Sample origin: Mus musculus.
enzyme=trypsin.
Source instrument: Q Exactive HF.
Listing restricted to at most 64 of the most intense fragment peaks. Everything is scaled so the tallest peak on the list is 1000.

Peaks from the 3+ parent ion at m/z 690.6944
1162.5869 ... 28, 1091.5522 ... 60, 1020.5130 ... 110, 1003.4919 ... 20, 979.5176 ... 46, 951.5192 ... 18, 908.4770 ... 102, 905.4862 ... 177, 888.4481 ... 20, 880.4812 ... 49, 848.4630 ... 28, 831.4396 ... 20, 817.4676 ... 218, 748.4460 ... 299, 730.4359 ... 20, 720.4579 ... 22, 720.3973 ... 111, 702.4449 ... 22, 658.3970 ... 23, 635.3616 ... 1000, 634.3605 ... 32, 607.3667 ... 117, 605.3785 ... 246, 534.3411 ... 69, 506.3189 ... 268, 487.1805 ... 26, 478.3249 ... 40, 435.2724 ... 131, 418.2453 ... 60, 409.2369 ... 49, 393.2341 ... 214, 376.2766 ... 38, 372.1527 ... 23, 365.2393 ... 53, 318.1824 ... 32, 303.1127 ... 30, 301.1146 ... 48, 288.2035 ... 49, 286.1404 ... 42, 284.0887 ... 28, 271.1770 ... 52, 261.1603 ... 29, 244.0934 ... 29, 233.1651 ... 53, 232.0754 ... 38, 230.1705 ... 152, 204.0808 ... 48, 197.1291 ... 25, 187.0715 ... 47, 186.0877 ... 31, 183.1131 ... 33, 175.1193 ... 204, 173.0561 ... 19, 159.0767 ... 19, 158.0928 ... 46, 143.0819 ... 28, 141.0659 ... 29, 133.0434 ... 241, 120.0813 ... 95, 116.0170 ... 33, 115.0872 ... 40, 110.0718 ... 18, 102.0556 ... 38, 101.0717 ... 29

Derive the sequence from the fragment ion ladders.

Precursor m/z = 690.6944, charge = 3+, neutral mass = 2069.061 Da.

y series, read from the C-terminus, beginning at water plus a proton (19.018):
y1 175.1193: +156.1015 = R
y2 288.2035: +113.0842 = L/I
y3 435.2724: +147.0689 = F
y4 534.3411: +99.0687 = V
y5 605.3785: +71.0374 = A
y7 848.4630: +243.0845 = maybe D + Q, or E + N, or G + W; order not shown
y8 905.4862: +57.0232 = G
y9 1020.5130: +115.0268 = D
y10 1091.5522: +71.0392 = A
y11 1162.5869: +71.0347 = A
Last y ion to whole peptide (MH+): 907.48 = residues not identified by this step

b ions: N-terminus first, starting mass one proton (1.007):
b1 393.2341: +392.2268 = Y with the terminal +229.16
b2 506.3189: +113.0848 = L/I
b3 635.3616: +129.0427 = E
b4 748.4460: +113.0844 = L/I
b5 908.4770: +160.0310 = C(+57.02)
b6 979.5176: +71.0406 = A

From these steps alone: [+229.1629]-YLELC[+57.0215]AADG<gap 243.0845>AVFLR. L is written for L/I.

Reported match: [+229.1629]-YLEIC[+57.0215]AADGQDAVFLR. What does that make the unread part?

243.0845 = QD (calculated 243.086)
Calculated mass 2069.045 Da; observed 2069.061 Da.

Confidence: high, 99%
Peak labels: [(101.0717, "Q immonium"), (102.0556, "E immonium"), (115.0872, "int. AA-CO"), (120.0813, "F immonium"), (133.0434, "C(cam) immonium"), (143.0819, "int. AA"), (158.0928, "y1-NH3"), (159.0767, "int. AD-CO"), (173.0561, "int. DG"), (175.1193, "y1"), (186.0877, "int. GQ"), (187.0715, "int. AD"), (204.0808, "int. C[+57.0215]A-CO"), (230.1705, "whole tag"), (232.0754, "int. C[+57.0215]A"), (233.1651, "int. FL-CO"), (244.0934, "int. QD"), (261.1603, "int. FL"), (271.1770, "y2-NH3"), (286.1404, "int. DAV"), (288.2035, "y2"), (301.1146, "int. DGQ"), (303.1127, "int. C[+57.0215]AA"), (318.1824, "int. AVF"), (365.2393, "a1"), (372.1527, "int. ADGQ"), (393.2341, "b1"), (418.2453, "y3-NH3"), (435.2724, "y3"), (478.3249, "a2"), (506.3189, "b2"), (534.3411, "y4"), (605.3785, "y5"), (607.3667, "a3"), (635.3616, "b3"), (730.4359, "b4-H2O"), (748.4460, "b4"), (831.4396, "y7-NH3"), (848.4630, "y7"), (880.4812, "a5"), (905.4862, "y8"), (908.4770, "b5"), (951.5192, "a6"), (979.5176, "b6"), (1003.4919, "y9-NH3"), (1020.5130, "y9"), (1091.5522, "y10"), (1162.5869, "y11")]